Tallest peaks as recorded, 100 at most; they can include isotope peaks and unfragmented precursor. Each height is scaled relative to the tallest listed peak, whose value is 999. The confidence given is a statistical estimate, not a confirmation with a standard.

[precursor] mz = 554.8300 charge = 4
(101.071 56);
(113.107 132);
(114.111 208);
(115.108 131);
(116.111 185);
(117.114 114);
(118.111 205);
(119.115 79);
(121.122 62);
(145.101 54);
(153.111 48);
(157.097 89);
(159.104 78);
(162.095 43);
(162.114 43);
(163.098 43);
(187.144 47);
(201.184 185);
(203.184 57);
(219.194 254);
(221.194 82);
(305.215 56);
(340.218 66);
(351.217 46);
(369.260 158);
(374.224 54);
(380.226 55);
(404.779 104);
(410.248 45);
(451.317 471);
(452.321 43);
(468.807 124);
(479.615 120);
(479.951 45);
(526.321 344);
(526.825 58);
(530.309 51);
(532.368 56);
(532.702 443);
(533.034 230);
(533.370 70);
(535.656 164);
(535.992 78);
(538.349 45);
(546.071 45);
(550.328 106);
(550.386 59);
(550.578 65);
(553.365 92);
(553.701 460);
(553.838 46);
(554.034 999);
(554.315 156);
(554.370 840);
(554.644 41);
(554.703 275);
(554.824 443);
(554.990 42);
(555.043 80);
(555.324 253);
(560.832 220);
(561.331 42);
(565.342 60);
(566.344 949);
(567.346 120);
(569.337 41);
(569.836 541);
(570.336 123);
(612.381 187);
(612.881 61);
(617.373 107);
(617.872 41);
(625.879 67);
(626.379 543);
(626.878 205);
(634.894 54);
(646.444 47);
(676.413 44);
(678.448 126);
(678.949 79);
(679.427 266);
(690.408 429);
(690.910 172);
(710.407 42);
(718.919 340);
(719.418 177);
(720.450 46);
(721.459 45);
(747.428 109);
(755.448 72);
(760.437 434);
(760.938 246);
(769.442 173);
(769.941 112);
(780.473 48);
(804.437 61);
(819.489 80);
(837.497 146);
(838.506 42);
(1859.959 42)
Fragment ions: {"451.317": "y1", "566.344": "y2", "679.427": "y3", "340.218": "y3++", "780.473": "y4", "837.497": "y5", "369.260": "b1++", "404.779": "b2++", "468.807": "b3++", "526.321": "b4++", "569.836": "b5++", "626.379": "b6++", "690.408": "b7++", "718.919": "b8++", "769.442": "b9++", "819.489": "y5-H2O", "410.248": "y5-H2O++", "560.832": "b5-H2O++", "617.373": "b6-H2O++", "710.407": "b8-NH3++", "760.437": "b9-H2O++", "550.328": "parent-H2O++++", "550.578": "parent-NH3++++", "554.824": "parent++++", "101.071": "Q immonium", "305.215": "whole tag", "113.107": "reporter", "114.111": "reporter", "115.108": "reporter", "116.111": "reporter", "117.114": "reporter", "118.111": "reporter", "119.115": "reporter", "121.122": "reporter", "452.321": "y1 M+1", "526.825": "b4++ M+1", "561.331": "b5-H2O++ M+1", "567.346": "y2 M+1", "570.336": "b5++ M+1", "617.872": "b6-H2O++ M+1", "626.878": "b6++ M+1", "690.910": "b7++ M+1", "719.418": "b8++ M+1", "760.938": "b9-H2O++ M+1", "769.941": "b9++ M+1", "838.506": "y5 M+1"}
ID: (+304.21)-K(+304.21)AQDSLQGTLDK(+304.21)
Probability: 0.99
Molecular formula: C75[13C]21H166N25[15N]3O30 | Calculated monoisotopic mass: 2215.2940 Da | Precursor mass error: -1.4 ppm | Intensity explained: 56% | Precursor neutral mass: 2215.291 Da

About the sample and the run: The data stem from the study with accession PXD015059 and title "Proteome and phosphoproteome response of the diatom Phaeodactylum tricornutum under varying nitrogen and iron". The sample was taken from Phaeodactylum tricornutum. Conditions of this sample: material: cells; fraction: fraction 3. Spectrometer: LTQ Orbitrap Velos.